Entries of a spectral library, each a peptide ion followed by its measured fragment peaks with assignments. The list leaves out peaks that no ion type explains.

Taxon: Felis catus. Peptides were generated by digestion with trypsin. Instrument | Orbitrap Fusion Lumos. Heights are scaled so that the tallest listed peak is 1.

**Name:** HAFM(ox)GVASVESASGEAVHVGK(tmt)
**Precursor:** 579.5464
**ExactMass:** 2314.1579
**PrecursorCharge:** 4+
#, Ion m/z, INTENSITY, label
1, 799.353, 0.46, b8-18
2, 730.332, 0.29, b7
3, 700.374, 0.20, y12^2+
4, 691.370, 0.17, y12-18^2+
5, 669.424, 0.63, y4
6, 659.298, 0.36, b6
7, 635.850, 0.47, y11^2+
8, 626.844, 0.16, y11-18^2+
9, 592.336, 0.30, y10^2+
10, 560.228, 0.39, b5
11, 556.815, 0.28, y9^2+
12, 532.366, 0.74, y3
13, 513.299, 0.23, y8^2+
14, 503.207, 0.17, b4
15, 433.297, 1.00, y2
16, 376.276, 0.55, y1
17, 335.216, 0.39, y4^2+
18, 330.152, 0.27, b6^2+
19, 230.170, 0.68, intact tag
20, 120.081, 0.32, immonium F
21, 110.071, 0.62, immonium H
22, 102.055, 0.13, immonium E
//
Confidence in the match: 0.99

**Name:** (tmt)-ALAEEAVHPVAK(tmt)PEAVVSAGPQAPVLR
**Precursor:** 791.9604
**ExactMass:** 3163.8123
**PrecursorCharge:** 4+
#, Ion m/z, INTENSITY, label
1, 1490.827, 0.20, y15
2, 1094.624, 0.06, y11
3, 1058.128, 1.00, y19^2+
4, 1009.598, 0.05, y18^2+
5, 995.562, 0.19, y10
6, 986.570, 0.06, b15^2+
7, 960.064, 0.21, y17^2+
8, 924.544, 0.06, y16^2+
9, 913.518, 0.61, b7
10, 908.532, 0.10, y9
11, 885.522, 0.06, a7
12, 837.495, 0.18, y8
13, 814.450, 0.65, b6
14, 780.472, 0.07, y7
15, 743.413, 0.34, b5
16, 691.070, 0.07, b16^3+
17, 659.371, 0.06, b11^2+
18, 634.365, 0.06, b14^3+
19, 625.423, 0.19, int. PVAK(tmt)
20, 614.372, 0.11, b4
21, 559.004, 0.08, b12^3+
22, 555.360, 0.09, y5
23, 525.793, 0.09, b8^2+
24, 485.328, 0.08, b3
25, 484.324, 0.08, y4
26, 390.740, 0.08, y7^2+
27, 230.170, 0.20, intact tag
28, 226.119, 0.04, int. PQ
29, 175.119, 0.10, y1
30, 110.071, 0.47, immonium H
//
Confidence in the match: 0.99